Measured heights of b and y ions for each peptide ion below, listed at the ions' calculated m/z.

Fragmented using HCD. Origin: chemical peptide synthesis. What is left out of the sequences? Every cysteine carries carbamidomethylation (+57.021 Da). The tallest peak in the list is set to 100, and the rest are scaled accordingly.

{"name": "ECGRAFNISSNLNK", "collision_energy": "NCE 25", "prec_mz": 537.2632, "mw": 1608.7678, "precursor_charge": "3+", "productMz": [147.113, 261.156, 288.161, 290.081, 331.677, 361.158, 374.240, 388.219, 418.179, 474.721, 488.283, 518.237, 575.315, 660.855, 662.347, 675.317, 721.309, 740.870, 775.431, 835.352, 889.474, 948.436], "h": [3, 6, 1, 3, 6, 1, 2, 4, 10, 7, 7, 3, 38, 31, 100, 2, 4, 9, 16, 18, 8, 2], "assignment": ["y1", "y2", "y5++", "b2", "y6++", "b6++", "y3", "y7++", "b7++", "b8++", "y4", "b9++", "y5", "y12++", "y6", "b12++", "b6", "y13++", "y7", "b7", "y8", "b8"]}

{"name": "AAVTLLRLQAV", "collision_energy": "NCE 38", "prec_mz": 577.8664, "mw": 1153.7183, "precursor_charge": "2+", "productMz": [118.086, 143.081, 189.123, 242.150, 317.182, 343.198, 363.237, 430.266, 456.282, 586.367, 699.451, 725.467, 812.535, 838.551, 913.583, 966.609, 1012.651, 1037.647, 1083.688], "h": [16, 38, 17, 28, 2, 13, 2, 1, 3, 23, 67, 22, 51, 5, 100, 10, 18, 3, 2], "assignment": ["y1", "b2", "y2", "b3", "y3", "b4", "b7++", "y4", "b5", "y5", "y6", "b7", "y7", "b8", "y8", "b9", "y9", "b10", "y10"]}

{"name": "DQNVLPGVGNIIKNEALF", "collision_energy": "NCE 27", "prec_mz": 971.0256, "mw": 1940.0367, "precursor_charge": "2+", "productMz": [166.086, 244.093, 279.170, 358.136, 457.204, 570.288, 686.385, 721.388, 742.927, 796.426, 823.431, 831.944, 834.472, 888.486, 1107.579, 1118.620, 1220.663, 1274.710, 1371.763, 1484.847], "h": [5, 24, 13, 49, 100, 36, 25, 10, 7, 5, 18, 16, 8, 7, 5, 16, 5, 5, 82, 12], "assignment": ["y1", "b2", "y2", "b3", "b4", "b5", "y13++", "y6", "y14++", "b15++", "b8", "b16++", "y7", "b17++", "b11", "y10", "b12", "y12", "y13", "y14"]}

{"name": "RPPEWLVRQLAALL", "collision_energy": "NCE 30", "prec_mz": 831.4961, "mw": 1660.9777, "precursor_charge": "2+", "productMz": [132.102, 245.186, 254.161, 316.223, 480.257, 517.798, 581.828, 638.370, 673.888, 709.407, 753.446, 765.949, 779.420, 878.488, 996.656, 1034.589, 1182.736, 1408.831, 1505.884], "h": [8, 40, 45, 8, 72, 44, 26, 16, 25, 63, 84, 100, 16, 26, 9, 8, 47, 31, 92], "assignment": ["y1", "y2", "b2", "y3", "b4", "b8++", "b9++", "b10++", "b11++", "b12++", "y13++", "b13++", "b6", "b7", "y9", "b8", "y10", "y12", "y13"]}

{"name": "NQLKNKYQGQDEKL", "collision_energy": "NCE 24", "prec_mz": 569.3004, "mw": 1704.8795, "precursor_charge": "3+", "productMz": [243.109, 389.239, 659.331, 675.854, 723.852, 732.396, 787.900], "h": [40, 40, 100, 20, 40, 40, 20], "assignment": ["b2", "y3", "b11++", "y11++", "b12++", "y12++", "b13++"]}

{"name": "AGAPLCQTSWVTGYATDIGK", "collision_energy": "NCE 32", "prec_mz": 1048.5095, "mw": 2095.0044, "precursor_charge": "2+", "productMz": [129.066, 147.113, 200.103, 204.134, 297.156, 317.218, 410.240, 432.245, 533.293, 570.270, 604.330, 698.329, 767.393, 799.377, 824.415, 843.893, 886.409, 900.435, 925.463, 948.962, 984.480, 1024.531, 1072.488, 1171.556, 1210.610, 1272.604, 1297.642, 1329.626, 1398.690, 1526.749, 1686.779, 1799.863, 1896.916], "h": [4, 13, 9, 58, 20, 47, 20, 34, 50, 19, 60, 11, 18, 7, 62, 2, 3, 2, 100, 30, 4, 55, 4, 3, 36, 1, 46, 2, 38, 15, 18, 3, 1], "assignment": ["b2", "y1", "b3", "y2", "b4", "y3", "b5", "y4", "y5", "b6", "y6", "b7", "y7", "b8", "y8", "y15++", "b9", "y16++", "y9", "y17++", "y18++", "y10", "b10", "b11", "y11", "b12", "y12", "b13", "y13", "y14", "y15", "y16", "y17"]}

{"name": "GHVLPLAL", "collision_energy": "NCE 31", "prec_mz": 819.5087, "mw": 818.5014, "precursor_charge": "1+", "productMz": [195.088, 294.156, 407.240, 413.276, 504.293, 526.360, 617.377, 688.414], "h": [31, 100, 31, 18, 6, 6, 4, 7], "assignment": ["b2", "b3", "b4", "y4", "b5", "y5", "b6", "b7"]}

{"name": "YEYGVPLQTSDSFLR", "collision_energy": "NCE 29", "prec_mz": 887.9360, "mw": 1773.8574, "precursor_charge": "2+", "productMz": [175.119, 293.113, 456.177, 513.198, 522.303, 582.306, 612.266, 631.841, 724.362, 825.410, 953.469, 1066.553, 1163.605, 1262.674, 1319.695, 1482.759], "h": [2, 20, 4, 11, 7, 14, 5, 1, 3, 7, 7, 3, 100, 1, 6, 3], "assignment": ["y1", "b2", "b3", "b4", "y4", "y10++", "b5", "y11++", "y6", "y7", "y8", "y9", "y10", "y11", "y12", "y13"]}

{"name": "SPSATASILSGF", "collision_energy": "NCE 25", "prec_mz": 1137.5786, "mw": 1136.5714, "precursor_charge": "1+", "productMz": [185.092, 310.140, 343.161, 423.224, 444.209, 515.246, 536.308, 602.278, 694.377, 715.362, 795.425, 828.446, 866.462, 915.478, 953.494, 972.500, 1050.547], "h": [3, 3, 7, 8, 19, 56, 7, 63, 8, 88, 10, 100, 5, 46, 3, 22, 3], "assignment": ["b2", "y3", "b4", "y4", "b5", "b6", "y5", "b7", "y7", "b8", "y8", "b9", "y9", "b10", "y10", "b11", "y11"]}

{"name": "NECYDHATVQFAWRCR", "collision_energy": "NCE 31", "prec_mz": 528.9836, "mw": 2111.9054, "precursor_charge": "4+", "productMz": [175.119, 244.093, 448.221, 477.907, 512.251, 516.249, 561.785, 570.604, 612.309, 623.947, 647.827, 666.961, 716.357, 773.870, 855.402], "h": [6, 20, 25, 32, 47, 40, 33, 60, 71, 100, 93, 19, 43, 44, 20], "assignment": ["y1", "b2", "y6++", "y11+++", "y7++", "y12+++", "y8++", "y13+++", "y9++", "y14+++", "y10++", "y15+++", "y11++", "y12++", "y13++"]}

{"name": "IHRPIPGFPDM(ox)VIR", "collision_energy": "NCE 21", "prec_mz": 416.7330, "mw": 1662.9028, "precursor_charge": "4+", "productMz": [175.119, 194.139, 251.150, 267.657, 288.203, 309.198, 357.724, 373.697, 377.542, 386.235, 387.271, 407.251, 426.553, 459.769, 504.304, 508.295, 517.614, 524.268, 534.307, 565.809, 617.388, 639.327, 649.334, 746.387, 771.462, 918.531], "h": [12, 2, 4, 11, 49, 14, 2, 29, 5, 26, 57, 4, 9, 100, 1, 2, 1, 2, 24, 53, 17, 14, 12, 3, 15, 8], "assignment": ["y1", "y3++", "b2", "y4++", "y2", "b5++", "b6++", "y6++", "b10+++", "b7++", "y3", "b3", "b11+++", "b8++", "b4", "b9++", "y13+++", "y9++", "y4", "b10++", "b5", "b11++", "y5", "y6", "b7", "b8"]}

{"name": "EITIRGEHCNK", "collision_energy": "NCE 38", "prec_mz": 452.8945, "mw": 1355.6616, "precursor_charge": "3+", "productMz": [147.113, 243.134, 261.156, 279.626, 372.658, 421.186, 450.709, 468.749, 507.251, 548.764, 557.775, 605.785, 614.317, 670.388, 744.309, 936.490], "h": [28, 7, 47, 11, 2, 64, 18, 2, 28, 18, 100, 8, 4, 8, 12, 2], "assignment": ["y1", "b2", "y2", "y4++", "y6++", "y3", "y7++", "b8++", "y8++", "b9++", "y9++", "b10++", "y10++", "b6", "y6", "b8"]}

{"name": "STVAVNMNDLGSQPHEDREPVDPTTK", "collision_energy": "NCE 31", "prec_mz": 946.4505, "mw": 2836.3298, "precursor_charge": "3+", "productMz": [147.113, 189.087, 248.160, 288.155, 349.208, 359.193, 446.261, 458.261, 561.288, 712.344, 757.409, 760.871, 824.900, 868.416, 896.927, 953.469, 1010.982, 1042.553, 1068.004, 1133.524, 1157.580, 1196.545, 1275.598, 1520.734], "h": [3, 14, 15, 28, 5, 46, 100, 5, 6, 6, 6, 12, 1, 3, 10, 8, 5, 5, 8, 4, 3, 3, 2, 6], "assignment": ["y1", "b2", "y2", "b3", "y3", "b4", "y4", "b5", "y5", "y12++", "y7", "y13++", "y14++", "y15++", "y16++", "y17++", "y18++", "y9", "y19++", "y20++", "y10", "b22++", "y23++", "y13"]}